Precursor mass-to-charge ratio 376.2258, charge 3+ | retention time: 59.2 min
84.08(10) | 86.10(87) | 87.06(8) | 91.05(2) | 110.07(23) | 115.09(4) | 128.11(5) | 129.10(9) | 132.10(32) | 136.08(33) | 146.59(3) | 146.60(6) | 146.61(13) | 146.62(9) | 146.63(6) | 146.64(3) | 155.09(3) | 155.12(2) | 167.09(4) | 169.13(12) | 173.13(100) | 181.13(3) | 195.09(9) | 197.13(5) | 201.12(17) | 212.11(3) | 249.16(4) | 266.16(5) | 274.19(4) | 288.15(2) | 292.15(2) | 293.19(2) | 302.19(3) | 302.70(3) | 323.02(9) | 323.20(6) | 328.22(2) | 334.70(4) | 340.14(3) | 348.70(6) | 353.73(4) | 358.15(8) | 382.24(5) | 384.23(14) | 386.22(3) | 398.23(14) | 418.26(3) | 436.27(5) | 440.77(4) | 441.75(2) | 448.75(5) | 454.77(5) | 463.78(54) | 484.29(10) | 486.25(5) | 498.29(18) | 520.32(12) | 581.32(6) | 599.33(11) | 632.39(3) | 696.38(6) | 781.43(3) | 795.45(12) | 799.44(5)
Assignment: SLYGHKLPVI (confidence 99%)
Molecular formula: C54H87N13O13
Explained intensity: 68%
Bonds covered: 7 of 9
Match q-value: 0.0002
Protein: WD repeat-containing protein 3 (WDR3, Q9UNX4)
Taxon: Homo sapiens
Observed mass: 1125.656 Da
Residues the ladder does not order: H5-L7
What each peak is: a2 173.13 | Imm-L/I 86.10 | y8++ 463.78 | Imm-Y 136.08 | y1 132.10 | Imm-H 110.07 | b9++ 498.29 | b2 201.12 | internal PV-CO 169.13 | y9++ 520.32 | Imm-K-NH3 84.08 | internal GH 195.09 | internal YGH 358.15 | b8++ 448.75 | internal GHKL 436.27 | internal YGHK 486.25 | internal PV 197.13 | b7 799.44 | y7++ 382.24 | internal HK 266.16 | internal GH-CO 167.09 | y6++ 353.73 | b7-H2O 781.43 | y3 328.22

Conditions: The sample material stems from Homo sapiens. Experimental condition: run type: fraction series; strain: SK-N-MC expressing HLA-A*02:01; material: cells; health: Ewing sarcoma; treatment: interferon gamma; dose: 100 IU/mL; time: 24 h; extract: HLA class I peptides (bb7.2 immunoprecipitation); fraction: 3. Was there a digestion step? No, the peptides were measured without protease treatment. Instrument and fragmentation method: Orbitrap Fusion, HCD.